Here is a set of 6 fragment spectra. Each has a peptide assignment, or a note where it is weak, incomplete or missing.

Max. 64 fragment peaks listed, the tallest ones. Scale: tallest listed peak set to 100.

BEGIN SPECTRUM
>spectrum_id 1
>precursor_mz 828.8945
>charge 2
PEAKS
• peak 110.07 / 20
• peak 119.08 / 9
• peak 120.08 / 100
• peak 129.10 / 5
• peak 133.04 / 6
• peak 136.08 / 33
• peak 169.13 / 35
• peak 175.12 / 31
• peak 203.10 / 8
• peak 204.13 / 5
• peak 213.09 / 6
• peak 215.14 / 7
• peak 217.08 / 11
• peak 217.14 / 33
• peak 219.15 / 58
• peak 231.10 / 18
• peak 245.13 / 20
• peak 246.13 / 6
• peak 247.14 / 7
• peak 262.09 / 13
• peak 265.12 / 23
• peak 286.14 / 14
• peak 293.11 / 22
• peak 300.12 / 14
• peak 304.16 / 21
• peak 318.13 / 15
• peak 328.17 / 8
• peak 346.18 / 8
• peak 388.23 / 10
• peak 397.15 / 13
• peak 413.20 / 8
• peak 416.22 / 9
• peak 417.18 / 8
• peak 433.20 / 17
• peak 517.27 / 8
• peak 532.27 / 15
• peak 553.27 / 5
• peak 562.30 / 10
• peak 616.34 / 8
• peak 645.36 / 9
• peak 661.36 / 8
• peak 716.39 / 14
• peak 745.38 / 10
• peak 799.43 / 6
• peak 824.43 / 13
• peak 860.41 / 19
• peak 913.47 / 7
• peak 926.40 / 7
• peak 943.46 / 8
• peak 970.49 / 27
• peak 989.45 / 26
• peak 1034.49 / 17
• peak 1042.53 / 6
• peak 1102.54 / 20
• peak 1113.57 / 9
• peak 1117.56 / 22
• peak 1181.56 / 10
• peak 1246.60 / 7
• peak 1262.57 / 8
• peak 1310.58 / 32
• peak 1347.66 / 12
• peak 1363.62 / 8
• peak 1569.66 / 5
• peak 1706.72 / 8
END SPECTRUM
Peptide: LMTEFGNM[+15.9949]ALVEER at M+1, very strong
Intensity explained: 39%
Bonds covered: 10 of 13
Order not shown by the fragments: L1-M2, G6-M8
Identified fragments: 120.08 is imm F | 175.12 is y(1) | 217.14 is a(2) | 245.13 is b(2) | 304.16 is y(2) | 328.17 is b(3)-18 | 346.18 is b(3) | 433.20 is y(3) | 532.27 is y(4) | 645.36 is y(5) | 716.39 is y(6) | 799.43 is y(7)-64 | 913.47 is y(8)-64 | 970.49 is y(9)-64 | 1034.49 is y(9) | 1117.56 is y(10)-64 | 1181.56 is y(10) | 1246.60 is y(11)-64 | 1347.66 is y(12)-64

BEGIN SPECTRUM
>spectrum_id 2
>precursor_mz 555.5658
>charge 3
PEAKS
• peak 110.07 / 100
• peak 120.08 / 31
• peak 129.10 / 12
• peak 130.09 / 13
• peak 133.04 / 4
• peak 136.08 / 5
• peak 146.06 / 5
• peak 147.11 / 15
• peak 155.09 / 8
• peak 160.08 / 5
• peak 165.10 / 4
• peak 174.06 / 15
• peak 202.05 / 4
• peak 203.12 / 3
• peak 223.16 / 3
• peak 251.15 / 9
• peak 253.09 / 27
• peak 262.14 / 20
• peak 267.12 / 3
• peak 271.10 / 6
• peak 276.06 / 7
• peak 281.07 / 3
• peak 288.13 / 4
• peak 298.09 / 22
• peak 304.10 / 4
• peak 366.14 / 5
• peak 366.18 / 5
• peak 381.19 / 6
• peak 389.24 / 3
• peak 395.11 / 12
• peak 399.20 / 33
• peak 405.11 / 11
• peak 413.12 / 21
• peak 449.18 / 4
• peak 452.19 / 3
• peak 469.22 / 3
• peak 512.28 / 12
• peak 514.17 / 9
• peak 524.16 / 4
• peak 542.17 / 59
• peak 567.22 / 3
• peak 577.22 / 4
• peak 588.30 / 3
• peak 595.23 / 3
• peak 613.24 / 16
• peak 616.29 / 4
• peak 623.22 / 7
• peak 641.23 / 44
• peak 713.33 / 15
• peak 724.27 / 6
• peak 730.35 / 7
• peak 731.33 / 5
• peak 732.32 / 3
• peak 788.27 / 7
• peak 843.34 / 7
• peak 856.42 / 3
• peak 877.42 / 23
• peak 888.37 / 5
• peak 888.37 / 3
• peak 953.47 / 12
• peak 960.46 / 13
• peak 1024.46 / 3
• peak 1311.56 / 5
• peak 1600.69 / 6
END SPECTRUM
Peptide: HC[+57.0215]DEVM[+15.9949]FW[+31.9898]IHDK, strong
Mass error: -0.2 ppm
Intensity explained: 80%
Bonds covered: 10 of 11
Order not shown by the fragments: H1-C2
Identified fragments: 110.07 is imm H | 120.08 is imm F | 129.10 is y(1)-18 | 130.09 is y(1)-17 | 133.04 is imm C(cam) | 147.11 is y(1) | 223.16 is internal-IH-28 | 251.15 is internal-IH | 253.09 is internal-HD | 262.14 is y(2) | 276.06 is internal-C[+57.0215]D | 298.09 is b(2) | 366.14 is internal-FW[+31.9898] | 366.18 is internal-IHD | 381.19 is y(3)-18 | 395.11 is b(3)-18 | 399.20 is y(3) | 405.11 is internal-C[+57.0215]DE | 413.12 is b(3) | 469.22 is internal-W[+31.9898]IH | 512.28 is y(4) | 514.17 is a(4) | 524.16 is b(4)-18 | 542.17 is b(4) | 613.24 is a(5) | 623.22 is b(5)-18 | 641.23 is b(5) | 713.33 is y(5)-17 | 724.27 is b(6)-64 | 730.35 is y(5) | 788.27 is b(6) | 877.42 is y(6) | 960.46 is y(7)-64 | 1024.46 is y(7)

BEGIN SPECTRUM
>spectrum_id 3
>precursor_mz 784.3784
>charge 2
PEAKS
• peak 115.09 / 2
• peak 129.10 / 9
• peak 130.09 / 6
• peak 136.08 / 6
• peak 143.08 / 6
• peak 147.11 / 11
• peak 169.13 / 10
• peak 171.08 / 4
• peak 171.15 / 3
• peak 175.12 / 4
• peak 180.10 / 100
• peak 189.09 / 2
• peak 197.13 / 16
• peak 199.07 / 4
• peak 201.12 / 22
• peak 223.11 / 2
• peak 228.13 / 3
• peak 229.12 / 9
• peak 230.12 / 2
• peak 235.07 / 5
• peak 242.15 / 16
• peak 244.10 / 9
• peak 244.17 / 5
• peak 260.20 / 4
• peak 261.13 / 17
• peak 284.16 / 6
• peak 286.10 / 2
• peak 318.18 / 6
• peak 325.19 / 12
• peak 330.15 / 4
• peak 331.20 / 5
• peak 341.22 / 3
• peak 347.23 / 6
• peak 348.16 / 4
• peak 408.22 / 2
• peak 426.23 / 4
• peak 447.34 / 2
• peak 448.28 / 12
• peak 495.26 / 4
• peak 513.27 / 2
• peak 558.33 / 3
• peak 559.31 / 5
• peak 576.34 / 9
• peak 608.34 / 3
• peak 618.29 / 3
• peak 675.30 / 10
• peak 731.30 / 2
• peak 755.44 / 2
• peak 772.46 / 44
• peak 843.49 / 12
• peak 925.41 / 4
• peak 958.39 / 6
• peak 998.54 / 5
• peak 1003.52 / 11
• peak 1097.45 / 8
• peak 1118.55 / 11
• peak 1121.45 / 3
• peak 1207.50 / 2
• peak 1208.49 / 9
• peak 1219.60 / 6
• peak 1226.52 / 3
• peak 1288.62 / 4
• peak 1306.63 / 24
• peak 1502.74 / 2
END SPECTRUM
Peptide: LM[+15.9949]STDC[+57.0215]APVQTSLK at M+1, very strong
Intensity explained: 45%
Bonds covered: 11 of 13
Order not shown by the fragments: L1-M2, P8-V9
Identified fragments: 129.10 is y(1)-18 | 130.09 is y(1)-17 | 147.11 is y(1) | 197.13 is b(2)-64 | 260.20 is y(2) | 261.13 is b(2) | 284.16 is b(3)-64 | 325.19 is internal-PVQ | 330.15 is b(3)-18 | 347.23 is y(3) | 348.16 is b(3) | 426.23 is internal-PVQT | 448.28 is y(4) | 513.27 is internal-PVQTS | 558.33 is y(5)-18 | 559.31 is y(5)-17 | 576.34 is y(5) | 731.30 is b(7)-64 | 755.44 is y(7)-17 | 772.46 is y(7) | 843.49 is y(8) | 1003.52 is y(9) | 1118.55 is y(10) | 1219.60 is y(11) | 1288.62 is y(12)-18 | 1306.63 is y(12)

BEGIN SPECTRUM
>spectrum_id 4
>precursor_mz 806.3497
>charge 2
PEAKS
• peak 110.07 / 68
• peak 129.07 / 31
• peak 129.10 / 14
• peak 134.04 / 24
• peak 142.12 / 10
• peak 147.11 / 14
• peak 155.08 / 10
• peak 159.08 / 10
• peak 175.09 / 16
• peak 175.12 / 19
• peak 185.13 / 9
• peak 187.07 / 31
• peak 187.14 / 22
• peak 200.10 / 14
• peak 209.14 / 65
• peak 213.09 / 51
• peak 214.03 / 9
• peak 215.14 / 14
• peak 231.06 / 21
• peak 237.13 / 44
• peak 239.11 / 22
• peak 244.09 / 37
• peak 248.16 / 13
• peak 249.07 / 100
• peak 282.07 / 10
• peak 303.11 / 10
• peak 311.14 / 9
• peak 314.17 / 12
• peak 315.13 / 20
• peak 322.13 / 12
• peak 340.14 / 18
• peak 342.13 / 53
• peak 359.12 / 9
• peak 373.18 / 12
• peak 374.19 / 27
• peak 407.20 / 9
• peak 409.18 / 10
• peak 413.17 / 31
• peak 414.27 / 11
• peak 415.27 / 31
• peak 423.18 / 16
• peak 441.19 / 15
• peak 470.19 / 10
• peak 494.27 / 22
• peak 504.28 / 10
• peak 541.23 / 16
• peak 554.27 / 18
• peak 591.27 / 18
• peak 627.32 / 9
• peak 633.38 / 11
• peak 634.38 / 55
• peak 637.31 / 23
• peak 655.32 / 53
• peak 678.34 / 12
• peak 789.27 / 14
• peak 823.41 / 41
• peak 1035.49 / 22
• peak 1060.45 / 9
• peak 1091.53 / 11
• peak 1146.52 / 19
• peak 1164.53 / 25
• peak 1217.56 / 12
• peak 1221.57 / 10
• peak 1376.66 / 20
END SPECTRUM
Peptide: LTW[+15.9949]HTPAPDEAGADD, moderate; or LTWH[+15.9949]TPAPDEAGADD, very weak
Identified fragments (best match): 110.07 is imm H | 134.04 is y(1) | 187.14 is a(2) | 200.10 is internal-AGA | 215.14 is b(2) | 231.06 is y(2)-18 | 244.09 is internal-GAD | 249.07 is y(2) | 315.13 is internal-AGAD | 342.13 is internal-PDE | 359.12 is y(4)-18 | 407.20 is internal-HTPA | 413.17 is internal-APDE | 423.18 is internal-TW[+15.9949]H-18 | 441.19 is internal-TW[+15.9949]H | 470.19 is internal-PDEAG | 541.23 is internal-PDEAGA | 554.27 is b(4) | 627.32 is a(5) | 637.31 is b(5)-18 | 655.32 is b(5) | 823.41 is b(7) | 1035.49 is b(9) | 1146.52 is b(10)-18 | 1164.53 is b(10) | 1217.56 is b(11)-18

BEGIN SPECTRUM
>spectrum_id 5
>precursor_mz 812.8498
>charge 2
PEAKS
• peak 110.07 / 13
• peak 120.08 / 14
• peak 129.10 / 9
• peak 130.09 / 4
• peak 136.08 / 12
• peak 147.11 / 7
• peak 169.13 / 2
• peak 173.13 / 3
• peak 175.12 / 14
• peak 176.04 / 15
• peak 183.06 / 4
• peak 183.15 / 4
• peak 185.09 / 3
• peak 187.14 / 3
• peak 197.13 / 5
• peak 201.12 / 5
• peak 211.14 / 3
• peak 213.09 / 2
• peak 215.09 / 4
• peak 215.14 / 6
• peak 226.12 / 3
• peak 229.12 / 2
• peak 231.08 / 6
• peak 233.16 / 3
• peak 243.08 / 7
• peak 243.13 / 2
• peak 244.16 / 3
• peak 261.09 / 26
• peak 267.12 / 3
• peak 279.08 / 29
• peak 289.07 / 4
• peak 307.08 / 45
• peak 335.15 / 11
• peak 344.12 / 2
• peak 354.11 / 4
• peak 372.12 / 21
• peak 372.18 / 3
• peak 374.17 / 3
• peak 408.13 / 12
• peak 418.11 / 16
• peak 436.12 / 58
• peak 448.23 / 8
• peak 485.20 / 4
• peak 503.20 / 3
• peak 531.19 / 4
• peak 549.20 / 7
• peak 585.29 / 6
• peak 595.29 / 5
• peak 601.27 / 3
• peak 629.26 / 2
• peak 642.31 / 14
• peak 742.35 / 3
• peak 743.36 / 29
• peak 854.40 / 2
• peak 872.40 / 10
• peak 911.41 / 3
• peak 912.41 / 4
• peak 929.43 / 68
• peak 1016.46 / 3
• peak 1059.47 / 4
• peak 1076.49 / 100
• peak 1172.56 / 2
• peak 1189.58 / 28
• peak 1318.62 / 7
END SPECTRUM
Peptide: [+27.9949]-M[+15.9949]MEIFGETGHLC[+57.0215]R, moderate; or [+27.9949]-MM[+15.9949]EIFGETGHLC[+57.0215]R, very weak
Organism: Spodoptera frugiperda
Identified fragments (best match): 110.07 is imm H | 120.08 is imm F | 175.12 is y(1) | 176.04 is b(1) | 215.14 is internal-EI-28 | 243.08 is b(2)-64 | 243.13 is internal-EI | 261.09 is internal-ME | 279.08 is a(2) | 289.07 is b(2)-18 | 307.08 is b(2) | 335.15 is y(2) | 372.12 is b(3)-64 | 374.17 is internal-MEI | 408.13 is a(3) | 418.11 is b(3)-18 | 436.12 is b(3) | 448.23 is y(3) | 485.20 is b(4)-64 | 531.19 is b(4)-18 | 549.20 is b(4) | 585.29 is y(4) | 642.31 is y(5) | 743.36 is y(6) | 854.40 is y(7)-18 | 872.40 is y(7) | 911.41 is y(8)-18 | 912.41 is y(8)-17 | 929.43 is y(8) | 1059.47 is y(9)-17 | 1076.49 is y(9) | 1172.56 is y(10)-17 | 1189.58 is y(10) | 1318.62 is y(11)

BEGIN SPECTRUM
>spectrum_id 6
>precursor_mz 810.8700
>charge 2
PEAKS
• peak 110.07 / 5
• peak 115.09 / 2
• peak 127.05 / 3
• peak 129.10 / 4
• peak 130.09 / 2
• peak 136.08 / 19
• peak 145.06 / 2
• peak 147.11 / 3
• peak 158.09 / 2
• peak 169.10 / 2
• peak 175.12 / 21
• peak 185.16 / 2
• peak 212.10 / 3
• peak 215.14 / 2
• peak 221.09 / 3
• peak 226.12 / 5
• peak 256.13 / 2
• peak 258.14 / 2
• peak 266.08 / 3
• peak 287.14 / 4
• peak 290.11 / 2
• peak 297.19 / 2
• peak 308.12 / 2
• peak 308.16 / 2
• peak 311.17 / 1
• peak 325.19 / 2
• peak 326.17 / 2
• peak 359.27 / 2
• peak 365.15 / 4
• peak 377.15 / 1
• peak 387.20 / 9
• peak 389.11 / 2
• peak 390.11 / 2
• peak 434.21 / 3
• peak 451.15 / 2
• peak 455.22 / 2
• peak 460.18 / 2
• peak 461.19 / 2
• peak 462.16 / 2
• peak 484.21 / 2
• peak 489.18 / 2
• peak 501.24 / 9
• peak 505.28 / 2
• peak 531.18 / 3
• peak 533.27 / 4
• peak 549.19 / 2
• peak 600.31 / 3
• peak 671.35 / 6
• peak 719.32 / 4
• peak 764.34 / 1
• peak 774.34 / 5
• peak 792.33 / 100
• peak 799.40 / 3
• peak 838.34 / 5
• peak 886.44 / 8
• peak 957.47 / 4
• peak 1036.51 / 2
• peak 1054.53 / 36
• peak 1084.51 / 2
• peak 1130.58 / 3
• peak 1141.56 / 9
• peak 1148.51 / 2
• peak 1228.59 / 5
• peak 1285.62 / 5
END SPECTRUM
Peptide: N[+0.9840]GYGSSPASQAVNPDR, moderate; or NGYGSSPASQAVNPDR at M+1, very weak
Identified fragments (best match): 136.08 is imm Y | 145.06 is a(2) | 158.09 is y(1)-17 | 169.10 is internal-PA | 175.12 is y(1) | 212.10 is internal-NP | 221.09 is internal-GY | 256.13 is internal-SPA | 287.14 is internal-ASQ | 308.12 is a(3) | 311.17 is internal-VNP | 365.15 is internal-GYGS | 387.20 is y(3) | 455.22 is internal-PASQA | 462.16 is b(5)-18 | 484.21 is y(4)-17 | 501.24 is y(4) | 549.19 is b(6)-18 | 600.31 is y(5) | 671.35 is y(6) | 799.40 is y(7) | 886.44 is y(8) | 957.47 is y(9) | 1036.51 is y(10)-18 | 1054.53 is y(10) | 1141.56 is y(11) | 1228.59 is y(12) | 1285.62 is y(13)

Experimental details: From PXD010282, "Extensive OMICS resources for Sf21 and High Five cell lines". The study covers Spodoptera frugiperda and Trichoplusia ni. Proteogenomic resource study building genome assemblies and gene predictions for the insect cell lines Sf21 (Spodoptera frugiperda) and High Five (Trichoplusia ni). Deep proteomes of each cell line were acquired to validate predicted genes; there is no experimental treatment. The proteins underwent trypsin digestion. Note that fragments of known charge are reported as if singly charged.